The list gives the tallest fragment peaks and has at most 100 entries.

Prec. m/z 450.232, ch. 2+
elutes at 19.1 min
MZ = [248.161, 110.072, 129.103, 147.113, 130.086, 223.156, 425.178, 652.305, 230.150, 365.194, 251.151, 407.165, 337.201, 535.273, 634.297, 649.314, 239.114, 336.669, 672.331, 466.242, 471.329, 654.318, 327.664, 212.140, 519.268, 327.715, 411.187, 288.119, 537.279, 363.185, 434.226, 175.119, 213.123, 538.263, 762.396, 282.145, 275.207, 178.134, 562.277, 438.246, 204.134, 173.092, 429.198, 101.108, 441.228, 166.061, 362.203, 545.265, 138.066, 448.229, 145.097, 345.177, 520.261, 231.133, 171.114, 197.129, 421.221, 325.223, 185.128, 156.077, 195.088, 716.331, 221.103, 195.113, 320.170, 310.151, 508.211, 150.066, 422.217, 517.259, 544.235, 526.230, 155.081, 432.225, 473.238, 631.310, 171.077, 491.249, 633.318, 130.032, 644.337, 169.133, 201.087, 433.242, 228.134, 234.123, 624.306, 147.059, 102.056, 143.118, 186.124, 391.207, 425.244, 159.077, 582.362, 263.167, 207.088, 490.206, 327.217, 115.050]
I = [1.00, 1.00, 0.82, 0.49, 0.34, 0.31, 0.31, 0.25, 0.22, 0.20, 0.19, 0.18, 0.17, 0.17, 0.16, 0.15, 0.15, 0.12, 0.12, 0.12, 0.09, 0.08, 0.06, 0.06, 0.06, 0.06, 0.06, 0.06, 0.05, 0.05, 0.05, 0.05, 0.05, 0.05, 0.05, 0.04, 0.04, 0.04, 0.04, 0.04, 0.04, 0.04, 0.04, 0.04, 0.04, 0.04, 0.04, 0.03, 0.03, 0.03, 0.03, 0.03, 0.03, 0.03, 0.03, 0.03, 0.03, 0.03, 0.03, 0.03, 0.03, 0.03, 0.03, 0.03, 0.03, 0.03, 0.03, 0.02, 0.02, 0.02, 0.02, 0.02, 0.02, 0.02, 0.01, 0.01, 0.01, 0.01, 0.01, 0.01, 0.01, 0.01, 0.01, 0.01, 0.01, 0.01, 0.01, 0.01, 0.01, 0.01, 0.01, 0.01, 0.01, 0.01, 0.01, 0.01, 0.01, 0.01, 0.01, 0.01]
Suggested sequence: GGIHTADTK (high, 99%)
PTMs: none
Explained intensity: 79%
Bond coverage: 7 of 8
Protein's organism: Homo sapiens
Neutral mass: 898.449 Da
Order not shown by the fragments: none
Fragment assignments:
101.108	imm K
110.072	imm H
115.050	b2
129.103	y1-H2O
130.086	y1-NH3
143.118	GI-CO internal
145.097	TA-CO internal
147.113	y1
155.081	TA-H2O internal
171.114	GI internal
173.092	TA internal
221.103	HT-H2O internal
223.156	IH-CO internal
228.134	b3
230.150	y2-H2O
231.133	y2-NH3
239.114	HT internal
248.161	y2
251.151	IH internal
288.119	TAD internal
310.151	HTA internal
327.664	y6-H2O++
336.669	y6++
337.201	a4
345.177	y3-H2O
363.185	y3
365.194	b4
425.178	HTAD internal
434.226	y4
438.246	a5
441.228	prec-H2O++
448.229	b5-H2O
466.242	b5
517.259	y5-H2O
519.268	b6-H2O
535.273	y5
537.279	b6
634.297	b7-H2O
652.305	b7
654.318	y6-H2O
672.331	y6

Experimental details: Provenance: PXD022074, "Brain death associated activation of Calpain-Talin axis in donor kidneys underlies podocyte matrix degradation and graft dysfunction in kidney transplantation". Taxonomy: Homo sapiens. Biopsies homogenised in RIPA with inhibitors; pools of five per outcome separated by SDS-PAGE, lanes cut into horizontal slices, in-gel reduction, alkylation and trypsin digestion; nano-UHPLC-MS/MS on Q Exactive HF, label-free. The sample: run type: fraction series; material: kidney cortex biopsy, pooled; fraction: gel slice 15. Protein cleavage by trypsin. The mass spectrometer used for acquisition was Q Exactive HF.